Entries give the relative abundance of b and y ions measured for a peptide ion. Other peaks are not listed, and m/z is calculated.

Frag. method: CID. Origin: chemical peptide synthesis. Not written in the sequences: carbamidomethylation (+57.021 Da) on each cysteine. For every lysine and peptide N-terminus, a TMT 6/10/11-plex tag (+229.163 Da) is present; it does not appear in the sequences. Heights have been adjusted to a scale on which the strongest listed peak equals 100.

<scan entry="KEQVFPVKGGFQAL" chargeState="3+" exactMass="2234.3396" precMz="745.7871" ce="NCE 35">
<mz_array>294.22 358.74 422.77 472.30 545.84 573.35 587.43 592.31 594.36 643.90 646.88 696.42 716.47 822.53 844.53 851.04 879.55 943.60 949.57 953.08 1017.11 1048.64 1052.63 1090.67 1145.69 1286.79 1292.76 1391.82</mz_array>
<intensity_array>2 23 61 71 100 12 7 2 9 11 5 7 5 36 9 5 12 23 14 23 9 5 5 23 57 2 14 4</intensity_array>
<assignment>"b1++" "b2++" "b3++" "b4++" "b5++" "y9++" "b1" "y6" "b6++" "b7++" "y10++" "y11++" "b2" "b8++" "b3" "b9++" "b10++" "b4" "y7" "b11++" "b12++" "y8" "b13++" "b5" "y9" "b7" "y10" "y11"</assignment>
</scan>

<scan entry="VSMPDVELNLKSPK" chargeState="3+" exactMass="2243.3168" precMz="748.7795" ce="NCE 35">
<mz_array>329.24 376.28 416.27 459.31 473.33 515.85 547.31 560.36 572.88 629.42 644.36 693.94 743.47 759.39 800.99 842.99 849.51 858.46 886.51 915.03 917.62 935.03 958.55 987.50 1030.70 1100.59 1144.75 1214.63 1257.83 1327.71 1386.87</mz_array>
<intensity_array>23 25 25 11 63 29 41 38 33 41 3 10 3 59 11 51 100 14 56 11 27 7 95 34 8 11 12 8 5 7 3</intensity_array>
<assignment>"b1" "y1" "b2" "y4++" "y2" "y5++" "b3" "y3" "y6++" "y7++" "b4" "y8++" "y9++" "b5" "y10++" "b11++" "y11++" "b6" "b12++" "y12++" "y4" "b13++" "y13++" "b7" "y5" "b8" "y6" "b9" "y7" "b10" "y8"</assignment>
</scan>

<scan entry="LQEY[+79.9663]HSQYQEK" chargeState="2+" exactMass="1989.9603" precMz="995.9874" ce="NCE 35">
<mz_array>343.25 376.28 462.75 471.31 490.73 505.32 506.27 534.24 574.80 598.27 600.36 633.38 679.80 696.31 743.83 760.83 796.44 808.35 824.86 843.39 924.50 980.44 1011.53 1067.48 1148.59 1195.53 1358.60 1391.62 1486.66 1520.66 1615.70 1648.72</mz_array>
<intensity_array>38 97 3 52 2 47 7 4 7 3 77 50 9 3 10 9 100 20 8 54 74 50 95 17 81 41 37 39 43 15 64 1</intensity_array>
<assignment>"b1" "y1" "y5++" "b2" "b5++" "y2" "y6++" "b6++" "y7++" "b7++" "b3" "y3" "b8++" "y8++" "b9++" "y9++" "y4" "b10++" "y10++" "b4" "y5" "b5" "y6" "b6" "y7" "b7" "b8" "y8" "b9" "y9" "b10" "y10"</assignment>
</scan>

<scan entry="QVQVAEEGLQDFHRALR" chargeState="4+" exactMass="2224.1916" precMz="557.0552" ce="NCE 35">
<mz_array>175.12 288.20 326.70 358.23 359.24 385.88 400.24 404.89 447.91 457.30 490.92 515.34 521.78 547.62 578.32 585.36 590.31 606.83 622.99 646.67 671.35 684.42 735.88 755.46 771.39 820.93 855.94 884.50</mz_array>
<intensity_array>1 1 2 10 2 2 5 2 6 28 8 49 27 12 23 61 2 66 1 1 46 50 69 22 100 41 1 5</intensity_array>
<assignment>"y1" "y2" "y5++" "b1" "y3" "y9+++" "y6++" "y10+++" "y11+++" "b2" "y12+++" "y4" "y8++" "y14+++" "y9++" "b3" "y15+++" "y10++" "b14+++" "b15+++" "y11++" "b4" "y12++" "b5" "y13++" "y14++" "b13++" "b6"</assignment>
</scan>

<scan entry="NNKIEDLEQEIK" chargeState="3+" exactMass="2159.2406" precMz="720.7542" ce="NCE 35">
<mz_array>344.21 376.28 408.26 458.26 464.80 489.36 529.32 586.84 618.40 643.38 707.90 746.46 771.93 815.51 836.45 852.00 875.50 892.99 909.02 988.59 1057.64 1103.61 1172.67 1232.66 1285.75</mz_array>
<intensity_array>2 14 2 2 6 12 14 100 8 13 27 11 16 1 26 3 5 15 5 26 1 4 2 1 3</intensity_array>
<assignment>"b1" "y1" "b3++" "b2" "b4++" "y2" "b5++" "b6++" "y3" "b7++" "b8++" "y4" "b9++" "b3" "b10++" "y10++" "y5" "b11++" "y11++" "y6" "b5" "y7" "b6" "y8" "b7"</assignment>
</scan>

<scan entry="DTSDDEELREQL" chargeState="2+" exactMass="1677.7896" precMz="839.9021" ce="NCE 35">
<mz_array>345.20 446.24 533.28 545.30 645.80 648.30 658.39 710.33 763.33 774.35 787.43 892.37 916.47 1021.42 1031.50 1134.50 1146.53 1233.56 1290.60 1334.61</mz_array>
<intensity_array>19 6 5 13 26 76 70 24 100 22 21 29 83 69 68 15 5 9 2 24</intensity_array>
<assignment>"b1" "b2" "b3" "y4" "b9++" "b4" "y5" "b10++" "b5" "b11++" "y6" "b6" "y7" "b7" "y8" "b8" "y9" "y10" "b9" "y11"</assignment>
</scan>

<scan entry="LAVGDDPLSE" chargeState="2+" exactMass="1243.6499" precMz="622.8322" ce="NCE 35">
<mz_array>235.09 343.25 414.29 445.23 513.36 560.26 570.38 675.28 685.41 732.30 800.44 831.37 897.49 902.41 1010.57 1097.60</mz_array>
<intensity_array>36 100 34 43 47 17 15 4 17 23 72 21 6 17 96 17</intensity_array>
<assignment>"y2" "b1" "b2" "y4" "b3" "y5" "b4" "y6" "b5" "y7" "b6" "y8" "b7" "y9" "b8" "b9"</assignment>
</scan>

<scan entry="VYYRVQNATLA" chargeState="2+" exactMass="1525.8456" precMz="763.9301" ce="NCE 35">
<mz_array>329.24 455.77 492.30 519.80 576.82 599.81 612.34 617.33 655.37 662.86 716.39 719.41 811.47 872.49 910.53 1035.56 1038.59 1152.64 1198.62 1223.67 1324.72</mz_array>
<intensity_array>11 1 7 8 14 4 19 1 11 100 1 73 3 4 2 7 4 2 20 5 4</intensity_array>
<assignment>"b1" "b5++" "b2" "b6++" "b7++" "y10++" "b8++" "y6" "b3" "b9++" "y7" "b10++" "b4" "y8" "b5" "y9" "b6" "b7" "y10" "b8" "b9"</assignment>
</scan>

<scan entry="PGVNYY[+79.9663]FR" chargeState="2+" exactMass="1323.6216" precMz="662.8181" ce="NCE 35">
<mz_array>322.19 327.22 384.24 483.31 565.22 597.36 728.28 760.42 842.32 941.39 998.41 1003.45 1150.52</mz_array>
<intensity_array>11 2 44 72 21 67 37 80 96 34 35 67 100</intensity_array>
<assignment>"y2" "b1" "b2" "b3" "y3" "b4" "y4" "b5" "y5" "y6" "y7" "b6" "b7"</assignment>
</scan>

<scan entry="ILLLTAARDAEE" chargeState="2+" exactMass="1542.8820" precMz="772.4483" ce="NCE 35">
<mz_array>343.25 456.34 541.37 569.42 598.88 619.27 634.40 682.51 690.31 698.92 761.34 783.55 854.59 862.39 925.63 975.47 1081.73 1088.56 1201.64 1267.79</mz_array>
<intensity_array>34 41 19 51 63 6 13 35 13 100 9 14 12 36 11 47 1 42 64 2</intensity_array>
<assignment>"b1" "b2" "b8++" "b3" "b9++" "y5" "b10++" "b4" "y6" "b11++" "y7" "b5" "b6" "y8" "b7" "y9" "b8" "y10" "y11" "b10"</assignment>
</scan>

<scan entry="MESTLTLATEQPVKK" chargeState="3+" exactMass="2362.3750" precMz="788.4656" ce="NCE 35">
<mz_array>361.21 367.27 376.28 416.80 465.33 490.25 529.36 577.29 593.88 644.41 678.33 679.92 733.53 736.47 791.42 832.60 843.53 892.46 894.06 929.65 937.57 994.56 1002.09 1005.55 1057.71 1076.59 1177.63 1186.76 1287.80 1306.68 1358.84 1434.73 1630.86</mz_array>
<intensity_array>9 6 44 8 47 23 44 9 14 38 18 23 21 23 9 8 6 27 14 100 32 14 12 18 17 24 8 9 11 15 9 12 5</intensity_array>
<assignment>"b1" "y2++" "y1" "y3++" "y4++" "b2" "y5++" "b3" "y6++" "y7++" "b4" "y8++" "y2" "y9++" "b5" "y3" "y11++" "b6" "y12++" "y4" "y13++" "b14++" "y14++" "b7" "y5" "b8" "b9" "y6" "y7" "b10" "y8" "b11" "b13"</assignment>
</scan>

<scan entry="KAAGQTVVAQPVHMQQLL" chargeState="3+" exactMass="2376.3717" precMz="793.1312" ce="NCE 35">
<mz_array>457.79 483.27 501.30 508.32 557.85 582.81 607.39 632.34 642.91 706.93 729.50 755.46 769.40 805.00 873.52 914.58 939.05 965.52 1003.07 1015.63 1067.10 1093.58 1114.70 1123.65 1164.62 1213.77 1263.69 1284.80 1412.86</mz_array>
<intensity_array>17 3 7 23 53 37 67 17 70 100 13 10 20 40 40 3 27 37 30 3 40 3 7 7 17 7 10 7 7</intensity_array>
<assignment>"b5++" "y8++" "y4" "b6++" "b7++" "y10++" "b8++" "y5" "b9++" "b10++" "b3" "b11++" "y6" "b12++" "b13++" "b5" "b14++" "y8" "b15++" "b6" "b16++" "y9" "b7" "b17++" "y10" "b8" "y11" "b9" "b10"</assignment>
</scan>